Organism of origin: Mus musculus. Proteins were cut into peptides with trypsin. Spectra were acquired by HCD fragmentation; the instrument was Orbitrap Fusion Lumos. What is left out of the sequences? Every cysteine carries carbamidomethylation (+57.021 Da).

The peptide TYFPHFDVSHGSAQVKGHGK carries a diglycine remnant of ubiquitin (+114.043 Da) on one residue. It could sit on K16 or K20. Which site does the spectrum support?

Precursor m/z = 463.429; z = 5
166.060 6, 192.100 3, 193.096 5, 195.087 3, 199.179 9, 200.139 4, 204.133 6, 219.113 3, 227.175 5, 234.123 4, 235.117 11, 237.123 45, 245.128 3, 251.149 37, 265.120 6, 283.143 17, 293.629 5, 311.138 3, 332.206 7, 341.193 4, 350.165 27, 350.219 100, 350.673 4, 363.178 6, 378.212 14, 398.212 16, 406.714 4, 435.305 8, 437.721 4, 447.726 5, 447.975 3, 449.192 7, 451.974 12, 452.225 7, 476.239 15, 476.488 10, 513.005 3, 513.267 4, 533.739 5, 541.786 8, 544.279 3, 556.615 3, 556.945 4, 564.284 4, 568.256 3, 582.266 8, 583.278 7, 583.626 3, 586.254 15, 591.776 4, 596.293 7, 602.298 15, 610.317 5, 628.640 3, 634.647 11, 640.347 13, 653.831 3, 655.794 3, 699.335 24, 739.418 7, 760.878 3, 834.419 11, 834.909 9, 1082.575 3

Answer: K16 (TYFPHFDVSHGSAQVK[+114.0429]GHGK). When tested against y2+ at 204.133, y3+ at 341.193 and y4+ at 398.212, the placement at K16 holds and the placement at K20 does not.

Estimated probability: 99%
Matched peaks: 204.133 y2+ | 237.123 a2+ | 265.120 b2+ | 341.193 y3+ | 398.212 y4+ | 541.786 y10++ | 556.615 y15+++ | 556.945 y15+++ iso1 | 602.298 y16+++ | 610.317 y11++ | 634.647 y17+++ | 640.347 y5+ | 653.831 y12++ | 739.418 y6+ | 760.878 y14++ | 834.419 y15++ | 1082.575 y10+